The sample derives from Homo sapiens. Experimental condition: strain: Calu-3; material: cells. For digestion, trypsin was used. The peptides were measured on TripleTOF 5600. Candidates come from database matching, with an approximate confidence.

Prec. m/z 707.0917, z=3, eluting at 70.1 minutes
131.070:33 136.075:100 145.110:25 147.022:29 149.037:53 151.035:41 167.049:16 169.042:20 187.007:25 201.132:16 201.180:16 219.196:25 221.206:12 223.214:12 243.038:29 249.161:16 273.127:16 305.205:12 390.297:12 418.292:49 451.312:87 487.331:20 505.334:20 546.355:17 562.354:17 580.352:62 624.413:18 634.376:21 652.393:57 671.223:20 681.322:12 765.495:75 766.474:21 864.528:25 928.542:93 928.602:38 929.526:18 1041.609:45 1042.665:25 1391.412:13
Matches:
* [+304.2054]-LSFLYLITGNLEK[+304.2054] 99%
Elemental formula: C86[13C]14H163N21[15N]2O26 | Precursor error: -0.8 ppm | Share of listed intensity explained: 52% | Bond coverage: 8 of 12 | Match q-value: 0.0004 | Source protein: Coatomer subunit alpha (COPA, P53621) | Protein's organism: Homo sapiens | Residues the ladder does not order: I7-L11
Matched peaks:
m/z 451.312: y1
m/z 580.352: y2
m/z 418.292: b1
m/z 505.334: b2
m/z 652.393: b3
m/z 765.495: b4
m/z 928.542: b5
m/z 1041.609: b6
m/z 562.354: y2-18
m/z 634.376: b3-18
m/z 390.297: a1
m/z 624.413: a3
m/z 136.075: imm(Y)